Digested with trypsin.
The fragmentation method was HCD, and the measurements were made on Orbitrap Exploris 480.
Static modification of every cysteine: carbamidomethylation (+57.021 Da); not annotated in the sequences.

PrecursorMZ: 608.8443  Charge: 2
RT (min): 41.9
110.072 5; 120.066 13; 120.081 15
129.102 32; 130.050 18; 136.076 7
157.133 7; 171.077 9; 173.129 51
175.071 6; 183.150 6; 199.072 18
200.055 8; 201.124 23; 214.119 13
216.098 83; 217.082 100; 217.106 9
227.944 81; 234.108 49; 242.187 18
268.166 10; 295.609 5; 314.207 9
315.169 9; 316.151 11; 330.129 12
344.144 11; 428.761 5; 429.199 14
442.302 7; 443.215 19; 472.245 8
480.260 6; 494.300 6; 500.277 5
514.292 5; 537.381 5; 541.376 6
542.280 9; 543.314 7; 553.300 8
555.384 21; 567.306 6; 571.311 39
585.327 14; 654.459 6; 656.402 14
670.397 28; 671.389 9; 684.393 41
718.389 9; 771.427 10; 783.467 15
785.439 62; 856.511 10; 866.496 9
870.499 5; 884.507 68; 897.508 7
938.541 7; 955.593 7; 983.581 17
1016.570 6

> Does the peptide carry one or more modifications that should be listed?
No, nothing to report.

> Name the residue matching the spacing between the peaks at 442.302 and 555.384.
Delta = 113.082; match: leucine or isoleucine (L/I) (residue mass 113.084).

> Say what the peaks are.
- y1, 120.066
- a2, 173.129
- b2, 201.124
- VN internal, 214.119
- y2-H2O, 216.098
- y2-NH3, 217.082
- y2, 234.108
- LK internal, 242.187
- b3, 314.207
- y3-H2O, 315.169
- y3-NH3, 316.151
- DDV internal, 330.129
- IDD internal, 344.144
- DDVV internal, 429.199
- b4, 442.302
- IDDV internal, 443.215
- y9-NH3 2+, 500.277
- b5-H2O, 537.381
- b5, 555.384
- b7, 785.439
- a8, 856.511
- b8-H2O, 866.496
- b8, 884.507
- b9, 983.581
- y9, 1016.570

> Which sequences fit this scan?
SILKIDDVVNT
Certainty: secure, 99%

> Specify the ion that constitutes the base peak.
The ion at m/z 217.082 is y2-NH3, corresponding to the last 2 residues (NT), charge 1+ after loss of ammonia.

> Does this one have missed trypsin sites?
1, namely after K4.

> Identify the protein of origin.
T-complex protein 1 subunit delta (Cct4, P80315, Mus musculus), residues 528 to 538; number of other genes with the same peptide: 1.